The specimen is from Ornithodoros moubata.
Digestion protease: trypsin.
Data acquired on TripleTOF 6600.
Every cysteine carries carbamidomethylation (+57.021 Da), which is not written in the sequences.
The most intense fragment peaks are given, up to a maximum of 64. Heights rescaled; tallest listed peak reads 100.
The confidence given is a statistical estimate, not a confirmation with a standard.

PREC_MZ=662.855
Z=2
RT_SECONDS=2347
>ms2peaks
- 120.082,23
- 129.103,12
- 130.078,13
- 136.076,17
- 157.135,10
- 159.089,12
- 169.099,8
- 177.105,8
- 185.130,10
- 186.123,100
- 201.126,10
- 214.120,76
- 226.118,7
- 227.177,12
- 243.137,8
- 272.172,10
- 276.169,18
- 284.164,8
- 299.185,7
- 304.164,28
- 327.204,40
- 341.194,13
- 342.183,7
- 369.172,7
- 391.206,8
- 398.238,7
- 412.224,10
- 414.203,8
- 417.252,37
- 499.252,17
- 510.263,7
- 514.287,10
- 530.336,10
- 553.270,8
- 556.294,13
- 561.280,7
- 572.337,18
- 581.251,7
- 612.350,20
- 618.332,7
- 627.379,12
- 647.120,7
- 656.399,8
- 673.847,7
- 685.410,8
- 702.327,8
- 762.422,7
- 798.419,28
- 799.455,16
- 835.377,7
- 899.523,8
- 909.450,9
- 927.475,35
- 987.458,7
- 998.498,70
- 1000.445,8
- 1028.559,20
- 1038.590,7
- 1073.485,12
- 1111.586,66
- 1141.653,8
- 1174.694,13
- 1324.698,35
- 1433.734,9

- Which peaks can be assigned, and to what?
  y3 341.194, y4 412.224, y6 612.350, y7 798.419, y8 927.475, y9 998.498, y10 1111.586, y10^2+ 556.294, b2 214.120, b3 327.204, b4 398.238, b10^2+ 561.280, y1-H2O 129.103, y7-NH3^2+ 391.206, y8-H2O 909.450, b5-NH3 510.263, a2 186.123, precursor 1324.698, int(LA) 185.130

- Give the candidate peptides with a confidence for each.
  NVLAEWLSAHGK
Confidence in the match: confident

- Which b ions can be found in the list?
  b2, b3, b4 and b10.